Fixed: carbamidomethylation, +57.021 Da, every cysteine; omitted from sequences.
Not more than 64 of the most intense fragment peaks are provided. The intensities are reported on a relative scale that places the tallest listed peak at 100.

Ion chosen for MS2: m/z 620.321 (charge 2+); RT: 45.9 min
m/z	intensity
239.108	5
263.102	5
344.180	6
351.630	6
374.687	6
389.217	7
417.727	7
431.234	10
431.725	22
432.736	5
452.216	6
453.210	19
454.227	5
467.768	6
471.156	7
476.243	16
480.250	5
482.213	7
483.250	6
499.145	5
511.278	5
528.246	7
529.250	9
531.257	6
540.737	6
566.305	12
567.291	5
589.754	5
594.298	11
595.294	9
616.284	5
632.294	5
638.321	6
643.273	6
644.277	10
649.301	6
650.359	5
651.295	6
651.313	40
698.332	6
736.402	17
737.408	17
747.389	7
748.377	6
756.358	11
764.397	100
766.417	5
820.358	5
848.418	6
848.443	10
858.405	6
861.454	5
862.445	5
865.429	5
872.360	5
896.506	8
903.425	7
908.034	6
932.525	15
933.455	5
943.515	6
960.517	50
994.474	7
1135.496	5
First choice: GGQTHLGLPVFN, probability 99%
PTMs: none
Calculated mass: 1238.6408 Da
Intensity explained: 47%
Bond coverage: 6 of 11
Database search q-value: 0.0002
Neutral mass: 1238.627 Da
Specificity: one end was not made by the enzyme
Fragment ions:
| m/z | ion |
|---|---|
| 263.102 | y2-NH3 |
| 431.234 | b9++ |
| 476.243 | y4 |
| 480.250 | internal QTHL |
| 566.305 | a6 |
| 594.298 | b6 |
| 651.313 | b7 |
| 736.402 | a8 |
| 747.389 | b8-NH3 |
| 764.397 | b8 |
| 861.454 | b9 |
| 896.506 | y8 |
| 932.525 | a10 |
| 943.515 | b10-NH3 |
| 960.517 | b10 |

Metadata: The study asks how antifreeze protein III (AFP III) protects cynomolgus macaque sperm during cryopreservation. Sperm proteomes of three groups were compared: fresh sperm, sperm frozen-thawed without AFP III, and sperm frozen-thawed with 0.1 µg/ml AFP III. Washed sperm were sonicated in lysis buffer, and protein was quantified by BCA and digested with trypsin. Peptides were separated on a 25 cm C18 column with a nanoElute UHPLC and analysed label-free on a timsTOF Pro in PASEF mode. Sample details: organism: Macaca fascicularis; material: sperm. The digestion used trypsin. Which instrument? timsTOF Pro.